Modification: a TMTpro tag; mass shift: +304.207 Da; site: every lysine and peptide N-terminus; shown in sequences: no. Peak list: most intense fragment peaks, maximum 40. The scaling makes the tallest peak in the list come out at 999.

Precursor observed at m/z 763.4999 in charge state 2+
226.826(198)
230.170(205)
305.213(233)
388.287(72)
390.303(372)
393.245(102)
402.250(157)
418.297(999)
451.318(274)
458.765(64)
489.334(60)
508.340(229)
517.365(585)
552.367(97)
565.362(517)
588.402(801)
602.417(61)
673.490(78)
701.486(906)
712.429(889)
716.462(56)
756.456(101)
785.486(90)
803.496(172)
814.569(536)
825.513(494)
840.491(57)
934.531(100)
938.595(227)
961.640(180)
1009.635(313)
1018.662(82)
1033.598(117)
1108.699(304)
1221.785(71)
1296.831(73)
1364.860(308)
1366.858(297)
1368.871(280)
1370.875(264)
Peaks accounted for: 451.318 = y1+ +K; 508.340 = y2+ +G; 565.362 = y3+ +G; 712.429 = y4+ +F; 825.513 = y5+ +I; 938.595 = y6+ +L; 1009.635 = y7+ +A; 1108.699 = y8+ +V; 418.297 = b1+ +I; 517.365 = b2+ +V; 588.402 = b3+ +A; 701.486 = b4+ +L; 814.569 = b5+ +I; 961.640 = b6+ +F; 1018.662 = b7+ +G; 390.303 = a1+; 673.490 = a4+; 305.213 = whole tag
Potential peptides: {"IVALIFGGK": "firm, 99%"}
Mods: only the fixed ones
Formula: C61[13C]14H126N12[15N]4O16
Precursor error: -2.4 ppm
Share of listed intensity explained: 73%
Cleavages seen: 8 of 8
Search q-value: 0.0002
Source protein: D-alanine--D-alanine ligase (ddl, Q6MQ94)
Taxon: Bdellovibrio bacteriovorus
Residues whose order the peaks leave open: none
Probably mixed in: ALLNSMVIGVTEGFTK/3 at m/z 763.44, with 489.334 = b2+; 552.367 = y2+; 602.417 = b3+; 716.462 = b4+; 756.456 = y4+; 803.496 = b5+; 934.531 = b6+; 1033.598 = b7+

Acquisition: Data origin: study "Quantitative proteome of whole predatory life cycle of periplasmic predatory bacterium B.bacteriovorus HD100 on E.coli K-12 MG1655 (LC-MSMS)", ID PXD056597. This sample is of Bdellovibrio bacteriovorus HD100 origin. Conditions of this sample: strain: HD100 and K-12 MG1655; material: cell pellet; genotype: wild type; medium: Ca/HEPES buffer. Proteins were proteolysed with trypsin. Spectra from Orbitrap Fusion Lumos.